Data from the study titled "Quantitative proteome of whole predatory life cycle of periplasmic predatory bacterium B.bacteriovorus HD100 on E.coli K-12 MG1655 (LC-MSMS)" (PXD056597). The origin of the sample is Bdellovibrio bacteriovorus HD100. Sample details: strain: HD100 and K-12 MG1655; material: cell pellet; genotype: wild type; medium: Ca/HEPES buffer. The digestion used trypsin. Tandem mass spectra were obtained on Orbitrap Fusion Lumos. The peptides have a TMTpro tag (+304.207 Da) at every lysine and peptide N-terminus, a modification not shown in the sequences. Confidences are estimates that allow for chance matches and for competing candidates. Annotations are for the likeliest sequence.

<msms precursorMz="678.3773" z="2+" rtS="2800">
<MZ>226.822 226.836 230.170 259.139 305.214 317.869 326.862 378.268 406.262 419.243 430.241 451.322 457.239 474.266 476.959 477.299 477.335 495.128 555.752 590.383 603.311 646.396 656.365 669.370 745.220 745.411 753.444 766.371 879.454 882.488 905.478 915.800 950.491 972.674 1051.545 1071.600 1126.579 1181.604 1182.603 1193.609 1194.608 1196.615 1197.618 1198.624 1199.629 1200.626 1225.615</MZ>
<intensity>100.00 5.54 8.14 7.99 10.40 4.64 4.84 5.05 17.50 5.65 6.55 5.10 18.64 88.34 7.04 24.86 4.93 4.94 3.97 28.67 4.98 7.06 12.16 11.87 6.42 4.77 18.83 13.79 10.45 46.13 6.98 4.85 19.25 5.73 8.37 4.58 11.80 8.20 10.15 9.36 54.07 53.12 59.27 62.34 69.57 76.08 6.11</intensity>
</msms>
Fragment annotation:
- 474.27: y4
- 603.31: y5 +E
- 766.37: y6 +Y
- 879.45: y7 +I
- 950.49: y8 +A
- 406.26: b1 +T
- 477.30: b2 +A
- 590.38: b3 +I
- 753.44: b4 +Y
- 882.49: b5 +E
- 259.14: y2-NH3
- 457.24: y4-NH3
- 378.27: a1
- 669.37: prec-H2O^2
- 305.21: tag ion
Matches:
1) TAIYEPTTR (confidence 99%)
Monoisotopic mass: 1354.7417 Da
Precursor mass error: -1.2 ppm
Bond coverage: 5 of 8
Protein: Replication-associated recombination protein A (Bd0869, Q6MPI4)
Protein positions: 421-429
Taxon: Bdellovibrio bacteriovorus
Observed mass: 1354.740 Da